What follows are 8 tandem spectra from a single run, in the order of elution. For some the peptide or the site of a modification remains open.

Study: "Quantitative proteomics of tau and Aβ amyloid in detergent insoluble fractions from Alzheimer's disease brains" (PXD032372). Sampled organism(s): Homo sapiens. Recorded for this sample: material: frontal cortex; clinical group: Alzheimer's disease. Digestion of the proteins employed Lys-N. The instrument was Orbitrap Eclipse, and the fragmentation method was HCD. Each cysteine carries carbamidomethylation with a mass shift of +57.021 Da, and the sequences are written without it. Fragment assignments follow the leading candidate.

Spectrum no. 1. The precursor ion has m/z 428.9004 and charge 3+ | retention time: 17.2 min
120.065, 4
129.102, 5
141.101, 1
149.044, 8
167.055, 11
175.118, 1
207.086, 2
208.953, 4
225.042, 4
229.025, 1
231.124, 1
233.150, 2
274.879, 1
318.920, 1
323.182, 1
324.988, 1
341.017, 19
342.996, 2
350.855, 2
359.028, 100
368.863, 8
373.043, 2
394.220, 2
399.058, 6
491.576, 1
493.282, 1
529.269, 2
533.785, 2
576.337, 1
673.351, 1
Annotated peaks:
b(11)^2+ 533.79
Candidate: KTGKSGIGHEASL
Conf.: 55%
Also possible: KKMSSELFTLT [15%]
More than one sequence is compatible with the scan.

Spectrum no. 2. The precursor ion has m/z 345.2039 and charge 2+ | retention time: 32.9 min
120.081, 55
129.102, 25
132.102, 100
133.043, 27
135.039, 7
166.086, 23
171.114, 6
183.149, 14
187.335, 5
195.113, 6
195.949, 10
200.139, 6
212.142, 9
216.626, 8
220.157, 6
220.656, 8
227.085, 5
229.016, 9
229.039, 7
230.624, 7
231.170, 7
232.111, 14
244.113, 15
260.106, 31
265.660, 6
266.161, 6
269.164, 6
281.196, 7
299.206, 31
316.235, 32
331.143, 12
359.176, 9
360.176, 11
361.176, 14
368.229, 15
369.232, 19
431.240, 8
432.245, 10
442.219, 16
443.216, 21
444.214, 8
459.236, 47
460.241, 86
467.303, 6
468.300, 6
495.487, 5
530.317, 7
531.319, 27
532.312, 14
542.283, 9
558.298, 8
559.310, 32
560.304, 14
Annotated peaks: none
Candidate: no peptide assigned

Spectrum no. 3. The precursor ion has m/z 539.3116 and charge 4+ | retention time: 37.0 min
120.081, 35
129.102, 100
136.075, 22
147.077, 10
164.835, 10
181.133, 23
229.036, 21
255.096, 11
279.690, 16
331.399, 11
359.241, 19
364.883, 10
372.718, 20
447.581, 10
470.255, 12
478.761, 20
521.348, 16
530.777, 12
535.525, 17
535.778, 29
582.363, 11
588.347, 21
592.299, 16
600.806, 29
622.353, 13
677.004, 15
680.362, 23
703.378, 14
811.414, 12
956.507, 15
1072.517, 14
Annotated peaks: none
Candidate: no confident match

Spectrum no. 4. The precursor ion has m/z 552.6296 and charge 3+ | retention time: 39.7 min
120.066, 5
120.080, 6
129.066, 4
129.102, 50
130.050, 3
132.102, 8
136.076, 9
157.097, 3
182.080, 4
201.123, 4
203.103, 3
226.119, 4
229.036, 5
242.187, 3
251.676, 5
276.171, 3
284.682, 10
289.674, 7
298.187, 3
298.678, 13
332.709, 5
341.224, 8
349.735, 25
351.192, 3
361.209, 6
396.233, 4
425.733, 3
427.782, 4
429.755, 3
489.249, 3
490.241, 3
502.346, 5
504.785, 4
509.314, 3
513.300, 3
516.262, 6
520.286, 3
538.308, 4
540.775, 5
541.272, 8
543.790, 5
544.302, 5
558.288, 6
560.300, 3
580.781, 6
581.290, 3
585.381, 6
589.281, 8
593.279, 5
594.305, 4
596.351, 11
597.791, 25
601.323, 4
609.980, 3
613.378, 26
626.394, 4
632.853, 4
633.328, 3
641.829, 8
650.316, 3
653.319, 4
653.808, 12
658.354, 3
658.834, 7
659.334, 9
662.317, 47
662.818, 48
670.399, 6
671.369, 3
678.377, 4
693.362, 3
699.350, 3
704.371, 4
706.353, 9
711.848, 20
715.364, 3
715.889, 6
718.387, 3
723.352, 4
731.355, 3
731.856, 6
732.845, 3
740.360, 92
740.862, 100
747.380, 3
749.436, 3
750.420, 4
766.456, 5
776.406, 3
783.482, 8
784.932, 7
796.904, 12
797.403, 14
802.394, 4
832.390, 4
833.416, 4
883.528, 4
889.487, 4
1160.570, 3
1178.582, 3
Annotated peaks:
y(1) +L 132.10
b(2)^2+ +KK 129.10
b(10)^2+ 560.30
b(11)^2+ +Y 641.83
b(12)^2+ +E 706.35
b(7)-18 749.44
b(7)-17 750.42
immonium Y 136.08
Candidate: KKNIPEGSHQYELL
Conf.: 65%
Also possible: nothing close

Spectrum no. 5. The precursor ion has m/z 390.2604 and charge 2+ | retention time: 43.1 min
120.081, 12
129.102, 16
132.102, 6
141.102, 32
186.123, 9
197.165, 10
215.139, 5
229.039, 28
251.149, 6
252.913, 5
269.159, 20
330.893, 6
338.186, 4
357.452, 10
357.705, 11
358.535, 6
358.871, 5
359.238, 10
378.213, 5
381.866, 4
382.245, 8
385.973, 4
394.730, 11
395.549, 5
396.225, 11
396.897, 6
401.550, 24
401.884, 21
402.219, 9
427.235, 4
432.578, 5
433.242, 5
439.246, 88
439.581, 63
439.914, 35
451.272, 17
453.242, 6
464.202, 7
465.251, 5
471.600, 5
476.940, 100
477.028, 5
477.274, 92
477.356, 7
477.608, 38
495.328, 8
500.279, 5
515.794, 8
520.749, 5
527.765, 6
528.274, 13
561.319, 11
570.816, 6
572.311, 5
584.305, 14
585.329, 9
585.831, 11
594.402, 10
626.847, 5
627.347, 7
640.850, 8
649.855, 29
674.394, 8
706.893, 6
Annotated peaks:
y(1) +L 132.10
y(2) +H 269.16
y(3) +L 382.25
y(4) +I 495.33
y(2)-18 251.15
Candidate: KVGILHL
Conf.: 25%
Also possible: GVKILHI [15%]
More than one sequence is compatible with the scan.

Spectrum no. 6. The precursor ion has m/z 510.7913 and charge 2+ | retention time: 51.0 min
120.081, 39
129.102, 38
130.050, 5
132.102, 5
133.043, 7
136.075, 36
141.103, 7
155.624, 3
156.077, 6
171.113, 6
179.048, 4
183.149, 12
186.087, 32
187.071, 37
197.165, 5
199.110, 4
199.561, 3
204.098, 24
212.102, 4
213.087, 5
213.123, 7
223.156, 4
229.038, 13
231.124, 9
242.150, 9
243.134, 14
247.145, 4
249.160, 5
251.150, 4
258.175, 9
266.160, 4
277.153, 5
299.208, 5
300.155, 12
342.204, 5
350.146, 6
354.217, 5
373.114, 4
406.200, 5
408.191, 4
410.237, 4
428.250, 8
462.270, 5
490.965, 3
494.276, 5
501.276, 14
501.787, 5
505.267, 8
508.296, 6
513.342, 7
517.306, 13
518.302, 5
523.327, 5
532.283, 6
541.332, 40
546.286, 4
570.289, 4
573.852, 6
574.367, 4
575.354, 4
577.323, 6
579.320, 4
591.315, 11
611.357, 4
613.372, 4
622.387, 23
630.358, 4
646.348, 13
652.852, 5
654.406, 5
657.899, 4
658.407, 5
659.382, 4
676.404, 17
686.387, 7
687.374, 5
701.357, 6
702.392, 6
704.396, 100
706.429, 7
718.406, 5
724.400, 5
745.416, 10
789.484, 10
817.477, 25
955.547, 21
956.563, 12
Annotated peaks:
y(2) +QG 204.10
b(3) +KAV 299.21
b(4) +E 428.25
b(5) +I 541.33
b(6) +Y 704.40
b(7) +I 817.48
y(2)-18 186.09
y(2)-17 187.07
y(3)-17 300.16
b(4)-18 410.24
b(5)-18 523.33
b(6)-18 686.39
b(6)-17 687.37
a(5) 513.34
a(6) 676.40
a(7) 789.48
parent-18^2+ 501.79
internal VEI 342.20
internal VEIY 505.27
immonium Y 136.08
Candidate: KAVEIYIQG
Conf.: 95%
Also possible: nothing close
Modifications: none
Molecular formula: C47H77N11O14
Taxon: Homo sapiens
Order taken from the database: K1-V3, Q8-G9

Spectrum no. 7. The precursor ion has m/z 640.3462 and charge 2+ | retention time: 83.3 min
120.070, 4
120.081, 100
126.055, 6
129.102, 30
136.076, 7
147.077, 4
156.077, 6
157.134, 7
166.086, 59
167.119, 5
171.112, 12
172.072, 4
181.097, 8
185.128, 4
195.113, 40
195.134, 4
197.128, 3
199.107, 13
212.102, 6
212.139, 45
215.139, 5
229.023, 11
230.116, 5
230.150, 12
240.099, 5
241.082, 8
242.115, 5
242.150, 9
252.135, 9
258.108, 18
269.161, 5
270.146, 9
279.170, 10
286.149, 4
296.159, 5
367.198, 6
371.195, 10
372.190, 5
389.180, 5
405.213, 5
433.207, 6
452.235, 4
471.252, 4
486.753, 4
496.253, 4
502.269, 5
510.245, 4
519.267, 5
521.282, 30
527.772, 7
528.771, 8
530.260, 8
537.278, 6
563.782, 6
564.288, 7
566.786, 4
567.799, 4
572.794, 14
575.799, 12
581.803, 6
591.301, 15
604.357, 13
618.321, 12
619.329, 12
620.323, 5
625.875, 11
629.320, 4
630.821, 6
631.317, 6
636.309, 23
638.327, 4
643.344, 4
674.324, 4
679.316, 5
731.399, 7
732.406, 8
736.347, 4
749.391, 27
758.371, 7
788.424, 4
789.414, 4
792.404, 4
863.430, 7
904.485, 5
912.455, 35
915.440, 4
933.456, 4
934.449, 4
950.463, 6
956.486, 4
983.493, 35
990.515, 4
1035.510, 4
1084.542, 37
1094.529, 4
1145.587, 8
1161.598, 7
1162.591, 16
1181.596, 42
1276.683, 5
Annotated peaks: none
Candidate: unidentified

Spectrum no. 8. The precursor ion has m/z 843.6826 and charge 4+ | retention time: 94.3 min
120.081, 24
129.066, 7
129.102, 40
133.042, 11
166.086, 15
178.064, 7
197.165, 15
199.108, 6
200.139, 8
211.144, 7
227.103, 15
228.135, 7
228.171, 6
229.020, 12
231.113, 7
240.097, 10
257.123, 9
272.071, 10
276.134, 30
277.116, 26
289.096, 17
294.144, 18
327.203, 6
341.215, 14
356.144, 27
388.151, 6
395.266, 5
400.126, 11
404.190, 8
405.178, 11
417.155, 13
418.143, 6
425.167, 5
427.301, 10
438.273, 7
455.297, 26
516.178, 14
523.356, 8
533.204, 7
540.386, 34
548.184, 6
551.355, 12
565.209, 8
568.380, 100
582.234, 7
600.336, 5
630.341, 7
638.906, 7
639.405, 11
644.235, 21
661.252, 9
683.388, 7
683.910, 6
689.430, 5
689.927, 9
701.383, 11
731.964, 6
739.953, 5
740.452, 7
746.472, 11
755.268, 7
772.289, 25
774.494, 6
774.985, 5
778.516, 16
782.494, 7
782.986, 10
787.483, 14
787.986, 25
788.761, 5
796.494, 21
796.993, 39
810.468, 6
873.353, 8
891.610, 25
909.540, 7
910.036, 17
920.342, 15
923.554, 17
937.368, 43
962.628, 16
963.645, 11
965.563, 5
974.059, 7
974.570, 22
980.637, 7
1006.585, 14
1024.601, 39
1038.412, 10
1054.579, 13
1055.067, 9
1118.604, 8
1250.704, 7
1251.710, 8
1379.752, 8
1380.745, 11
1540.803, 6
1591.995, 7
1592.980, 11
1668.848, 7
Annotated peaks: none
Candidate: none found